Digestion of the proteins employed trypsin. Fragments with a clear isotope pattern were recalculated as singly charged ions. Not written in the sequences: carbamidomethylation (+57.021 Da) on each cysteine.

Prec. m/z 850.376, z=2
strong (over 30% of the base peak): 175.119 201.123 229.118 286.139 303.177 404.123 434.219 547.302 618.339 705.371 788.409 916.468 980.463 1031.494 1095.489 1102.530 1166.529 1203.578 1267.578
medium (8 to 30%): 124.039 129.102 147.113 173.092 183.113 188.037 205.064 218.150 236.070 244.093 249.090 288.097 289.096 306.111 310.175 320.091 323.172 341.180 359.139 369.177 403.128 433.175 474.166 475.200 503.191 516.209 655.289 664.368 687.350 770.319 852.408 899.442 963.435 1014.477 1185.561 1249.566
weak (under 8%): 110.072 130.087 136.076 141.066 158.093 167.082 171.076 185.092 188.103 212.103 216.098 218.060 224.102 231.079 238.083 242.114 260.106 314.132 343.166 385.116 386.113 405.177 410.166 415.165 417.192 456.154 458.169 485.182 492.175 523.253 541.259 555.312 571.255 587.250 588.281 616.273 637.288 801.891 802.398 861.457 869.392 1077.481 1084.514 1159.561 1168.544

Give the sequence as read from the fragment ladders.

At charge 2+, a precursor m/z of 850.376 gives a neutral mass of 1698.737 Da.

For the y series, read from the C-terminus and start from water plus a proton (19.018):
y1 175.119: +156.101 = R
y2 303.177: +128.058 = Q
y3 434.219: +131.042 = M
y4 547.302: +113.083 = L/I
y5 618.339: +71.037 = A
y6 705.371: +87.032 = S
y7 852.408: +147.037 = M(+15.99)
y8 980.463: +128.055 = Q
y9 1095.489: +115.026 = D
y10 1166.529: +71.040 = A
y11 1267.578: +101.049 = T
Taking the last y ion from MH+ leaves 432.17 = a gap, not read here

Stepping through the b ions from the N-terminus, beginning from a proton (1.007):
b2 229.118: +228.111 = maybe D + L/I, or E + V, or M + P; order not shown
b3 286.139: +57.021 = G
b4 433.175: +147.036 = M(+15.99)

That gives [gap 228.111]GM(ox)TADQM(ox)SALMQR; these steps do not settle the rest. Any L could be I.

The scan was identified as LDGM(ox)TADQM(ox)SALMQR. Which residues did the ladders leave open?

Gap 228.111 -> LD (228.111)
Whole peptide: calculated 1698.738 Da, measured 1698.737.

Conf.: 0.99
Peak identities: y1 (175.119), y2 (303.177), y3 (434.219), y4 (547.302), y5 (618.339), y6 (705.371), y7 (852.408), y8 (980.463), y9 (1095.489), y10 (1166.529), y11 (1267.578), b2 (229.118), b3 (286.139), b4 (433.175), y1-NH3 (158.093), y3-NH3 (417.192), y7-CH4SO (788.409), y8-CH4SO (916.468), y8-NH3 (963.435), y9-CH4SO (1031.494), y9-H2O (1077.481), y10-CH4SO (1102.530), y11-CH4SO (1203.578), y11-H2O (1249.566), b4-CH4SO (369.177), b4-H2O (415.165), b5-H2O (516.209), b6-CH4SO (541.259), b6-H2O (587.250), a2 (201.123), a4 (405.177), int. TA (173.092), int. GM(ox) (205.064), int. DQ-CO (216.098), int. M(ox)T-H2O (231.079), int. DQ (244.093), int. M(ox)T (249.090), int. MQ (260.106), int. GM(ox)T (306.111), int. DGM(ox) (320.091)